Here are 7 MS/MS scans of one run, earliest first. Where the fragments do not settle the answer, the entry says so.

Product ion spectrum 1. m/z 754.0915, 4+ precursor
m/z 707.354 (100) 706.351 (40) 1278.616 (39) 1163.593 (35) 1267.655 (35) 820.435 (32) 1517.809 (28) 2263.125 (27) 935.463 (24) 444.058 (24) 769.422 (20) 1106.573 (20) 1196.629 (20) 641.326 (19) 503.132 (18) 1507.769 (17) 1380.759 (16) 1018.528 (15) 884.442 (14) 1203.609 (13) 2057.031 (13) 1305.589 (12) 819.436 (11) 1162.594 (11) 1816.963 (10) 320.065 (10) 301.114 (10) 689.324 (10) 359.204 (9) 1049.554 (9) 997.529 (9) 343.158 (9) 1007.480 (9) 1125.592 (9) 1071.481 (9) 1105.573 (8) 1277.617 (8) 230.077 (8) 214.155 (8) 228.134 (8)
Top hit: NADM[Oxidation]SEEM[Oxidation]QEDAIHIAAGAIDKHDLEK, 0.90
Labelled peaks: 301.114 -> b3, 641.326 -> y5, 769.422 -> y6, 884.442 -> y7, 997.529 -> y8, 1125.592 -> y10, 1196.629 -> y11, 1267.655 -> y12, 1380.759 -> y13, 1517.809 -> y14, 1816.963 -> y17, 2057.031 -> y19-NH3

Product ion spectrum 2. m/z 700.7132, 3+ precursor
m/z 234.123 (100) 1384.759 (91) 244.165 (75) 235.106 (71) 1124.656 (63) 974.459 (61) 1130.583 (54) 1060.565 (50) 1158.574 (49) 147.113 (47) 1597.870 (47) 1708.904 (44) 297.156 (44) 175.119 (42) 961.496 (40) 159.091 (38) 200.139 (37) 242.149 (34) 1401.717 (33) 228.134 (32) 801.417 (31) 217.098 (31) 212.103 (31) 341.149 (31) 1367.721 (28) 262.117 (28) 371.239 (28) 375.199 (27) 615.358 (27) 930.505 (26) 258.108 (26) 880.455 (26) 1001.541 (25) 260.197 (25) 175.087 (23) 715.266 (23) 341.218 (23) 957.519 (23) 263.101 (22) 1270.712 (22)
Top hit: NFLQNVNTIVRPNLNTDK, 0.90
Labelled peaks: 147.113 -> y1, 234.123 -> a2, 262.117 -> b2, 375.199 -> b3, 801.417 -> y7, 957.519 -> y8, 1270.712 -> y11, 1367.721 -> y12-NH3, 1384.759 -> y12, 1597.870 -> y14, 1708.904 -> y15-NH3

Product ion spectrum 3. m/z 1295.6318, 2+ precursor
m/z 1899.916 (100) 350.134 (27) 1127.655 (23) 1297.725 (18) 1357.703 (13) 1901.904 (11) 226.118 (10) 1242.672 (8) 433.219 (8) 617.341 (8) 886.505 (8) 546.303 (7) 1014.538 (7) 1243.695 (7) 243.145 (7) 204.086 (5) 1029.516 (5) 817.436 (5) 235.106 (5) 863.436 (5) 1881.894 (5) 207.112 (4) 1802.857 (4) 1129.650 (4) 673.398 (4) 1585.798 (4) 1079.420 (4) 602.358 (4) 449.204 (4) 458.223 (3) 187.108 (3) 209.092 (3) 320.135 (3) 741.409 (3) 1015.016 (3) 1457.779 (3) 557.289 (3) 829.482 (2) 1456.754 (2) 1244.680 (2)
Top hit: SFDVNKPGC[Carbamidomethyl]EVDDLQGGVAGGSILR, 0.99
Labelled peaks: 207.112 -> a2, 235.106 -> b2, 243.145 -> internal NK, 350.134 -> b3, 449.204 -> b4, 602.358 -> y6, 673.398 -> y7, 829.482 -> y9, 886.505 -> y10, 1127.655 -> y12, 1242.672 -> y13, 1357.703 -> y14, 1456.754 -> y15, 1585.798 -> y16, 1802.857 -> y18, 1881.894 -> y19-H2O, 1899.916 -> y19

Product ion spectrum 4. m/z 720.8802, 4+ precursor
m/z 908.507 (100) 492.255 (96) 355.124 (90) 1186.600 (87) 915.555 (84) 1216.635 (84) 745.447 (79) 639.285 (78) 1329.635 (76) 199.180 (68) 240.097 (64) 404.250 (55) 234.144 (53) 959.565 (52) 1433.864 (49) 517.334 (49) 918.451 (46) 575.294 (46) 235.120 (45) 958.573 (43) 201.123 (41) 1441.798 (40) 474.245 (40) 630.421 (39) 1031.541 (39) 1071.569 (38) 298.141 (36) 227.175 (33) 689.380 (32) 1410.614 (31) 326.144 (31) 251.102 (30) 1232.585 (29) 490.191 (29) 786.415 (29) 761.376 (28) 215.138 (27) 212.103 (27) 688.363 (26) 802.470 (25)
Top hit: HGPSLM[Oxidation]PGGNPEAWPHIKPIFQAIAAK, 0.60
Labelled peaks: 201.123 -> y2-NH3, 212.103 -> internal PGG, 298.141 -> internal PEA, 326.144 -> internal PGGN, 474.245 -> b5-H2O, 492.255 -> b5, 575.294 -> b6-CH4SO, 639.285 -> b6, 958.573 -> y9, 1186.600 -> y22-NH3++, 1433.864 -> y13

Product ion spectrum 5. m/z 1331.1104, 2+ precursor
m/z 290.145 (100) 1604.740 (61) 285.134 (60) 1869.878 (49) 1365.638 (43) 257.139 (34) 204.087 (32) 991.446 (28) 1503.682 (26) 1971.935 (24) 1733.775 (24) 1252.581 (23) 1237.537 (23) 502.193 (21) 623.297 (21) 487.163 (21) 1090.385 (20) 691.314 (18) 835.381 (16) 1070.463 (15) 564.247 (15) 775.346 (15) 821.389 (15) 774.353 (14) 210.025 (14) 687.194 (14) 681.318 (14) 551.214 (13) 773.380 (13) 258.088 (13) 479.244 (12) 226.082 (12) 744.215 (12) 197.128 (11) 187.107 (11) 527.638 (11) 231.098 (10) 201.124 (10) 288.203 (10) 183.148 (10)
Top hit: HFGSYVTHETHNFIYFYLDDR, 0.90
Labelled peaks: 257.139 -> a2, 285.134 -> b2, 290.145 -> y2, 681.318 -> y5, 691.314 -> b6, 774.353 -> b7-H2O, 991.446 -> y7, 1365.638 -> y10

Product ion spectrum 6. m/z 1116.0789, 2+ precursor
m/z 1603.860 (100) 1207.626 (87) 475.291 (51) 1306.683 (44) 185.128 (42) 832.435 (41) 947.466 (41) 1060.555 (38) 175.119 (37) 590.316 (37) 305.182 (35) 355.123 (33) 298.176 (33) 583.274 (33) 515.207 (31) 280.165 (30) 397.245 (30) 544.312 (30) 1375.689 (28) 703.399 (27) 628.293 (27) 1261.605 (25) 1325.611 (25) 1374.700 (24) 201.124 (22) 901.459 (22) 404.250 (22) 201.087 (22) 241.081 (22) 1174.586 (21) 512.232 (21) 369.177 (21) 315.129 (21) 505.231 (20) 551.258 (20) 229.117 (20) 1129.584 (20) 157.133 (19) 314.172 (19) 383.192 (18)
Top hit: LAEENAPSIVFIDEIDAVGTK, 0.99
Labelled peaks: 157.133 -> a2, 185.128 -> b2, 201.087 -> internal AE, 201.124 -> internal SI, 229.117 -> internal ID, 280.165 -> internal PSI-H2O, 298.176 -> internal PSI, 305.182 -> y3, 314.172 -> b3, 315.129 -> internal ENA, 397.245 -> internal PSIV, 404.250 -> y4, 475.291 -> y5, 505.231 -> internal FIDE, 544.312 -> internal PSIVF, 590.316 -> y6, 628.293 -> b6, 703.399 -> y7, 832.435 -> y8, 947.466 -> y9, 1060.555 -> y10, 1207.626 -> y11, 1306.683 -> y12, 1603.860 -> y15

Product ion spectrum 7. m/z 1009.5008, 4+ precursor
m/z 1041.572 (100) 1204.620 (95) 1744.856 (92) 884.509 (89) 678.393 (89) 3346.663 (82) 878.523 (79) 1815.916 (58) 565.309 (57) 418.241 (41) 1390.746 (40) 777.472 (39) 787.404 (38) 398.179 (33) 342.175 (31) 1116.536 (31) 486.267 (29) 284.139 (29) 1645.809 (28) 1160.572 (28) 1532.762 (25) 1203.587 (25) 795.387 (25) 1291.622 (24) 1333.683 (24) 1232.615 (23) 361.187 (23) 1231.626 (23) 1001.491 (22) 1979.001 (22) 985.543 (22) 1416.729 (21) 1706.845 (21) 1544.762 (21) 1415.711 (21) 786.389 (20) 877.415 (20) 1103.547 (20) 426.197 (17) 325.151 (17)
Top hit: VQNPWPNVDAHSGVLLQHYGLTEM[Oxidation]QYYTVLFGVSR, 0.60
Labelled peaks: 325.151 -> b3-NH3, 342.175 -> b3, 418.241 -> y4, 426.197 -> internal PNVD, 565.309 -> y5, 678.393 -> y6, 777.472 -> y7, 878.523 -> y8, 1041.572 -> y9, 1103.547 -> b10-H2O, 1204.620 -> y10, 1815.916 -> y16-CH4SO, 1979.001 -> y17-CH4SO

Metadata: This sample is of Schistosoma mansoni origin. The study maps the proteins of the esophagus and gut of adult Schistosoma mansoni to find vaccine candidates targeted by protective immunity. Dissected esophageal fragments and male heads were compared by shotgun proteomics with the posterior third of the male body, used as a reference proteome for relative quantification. Conditions of this sample: material: male head; time: adult, 45 days after mouse infection; sex: male. The proteins had been digested by trypsin.